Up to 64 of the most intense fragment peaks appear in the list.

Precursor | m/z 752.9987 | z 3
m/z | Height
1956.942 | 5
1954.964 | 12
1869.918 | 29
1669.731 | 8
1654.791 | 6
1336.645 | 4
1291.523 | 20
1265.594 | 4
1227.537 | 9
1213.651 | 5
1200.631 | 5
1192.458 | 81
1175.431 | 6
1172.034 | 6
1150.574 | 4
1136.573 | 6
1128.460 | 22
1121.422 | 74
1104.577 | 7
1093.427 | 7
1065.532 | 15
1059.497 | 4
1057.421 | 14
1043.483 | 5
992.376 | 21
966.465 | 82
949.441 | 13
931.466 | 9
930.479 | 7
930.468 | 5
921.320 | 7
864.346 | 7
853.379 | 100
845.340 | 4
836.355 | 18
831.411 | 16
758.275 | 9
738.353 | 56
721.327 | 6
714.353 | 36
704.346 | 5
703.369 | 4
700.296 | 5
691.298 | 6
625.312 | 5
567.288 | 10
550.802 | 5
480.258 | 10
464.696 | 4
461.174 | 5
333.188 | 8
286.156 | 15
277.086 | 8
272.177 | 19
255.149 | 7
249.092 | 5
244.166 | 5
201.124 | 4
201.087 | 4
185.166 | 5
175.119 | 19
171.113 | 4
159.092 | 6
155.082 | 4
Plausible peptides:
#1 M[Oxidation]ENETHYAEAVIDNGSFGTR [99%]
Modifications: oxidation on M1; Monoisotopic mass: 2255.9753 Da; Precursor mass error: -0.5 ppm; Cleavages seen: 13 of 19; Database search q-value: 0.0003; Observed mass: 2255.974 Da; Residues whose order the peaks leave open: M1-E2, N3-H6, N14-G15, G18-T19
Assignments: y1 = 175.119; y3 = 333.188; y4 = 480.258; y5 = 567.288; y7 = 738.353; y8 = 853.379; y9 = 966.465; y10 = 1065.532; y11 = 1136.573; y13 = 1336.645; b2 = 277.086; b6 = 758.275; b7²⁺ = 461.174; b8 = 992.376; b9 = 1121.422; b10 = 1192.458; b11 = 1291.523; y7-NH3 = 721.327; y8-NH3 = 836.355; y9-NH3 = 949.441; b9-CH4SO = 1057.421; b10-CH4SO = 1128.460; b10-NH3 = 1175.431; a2 = 249.092; a9 = 1093.427; int. AV = 171.113; int. AE = 201.087

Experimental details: The sample originates from Streptomyces rimosus subsp. rimosus. Experimental condition: material: cells. Proteolysis was carried out with trypsin. For these measurements the instrument was Q Exactive HF. Charge deconvolution was applied to those fragments whose charge was readable.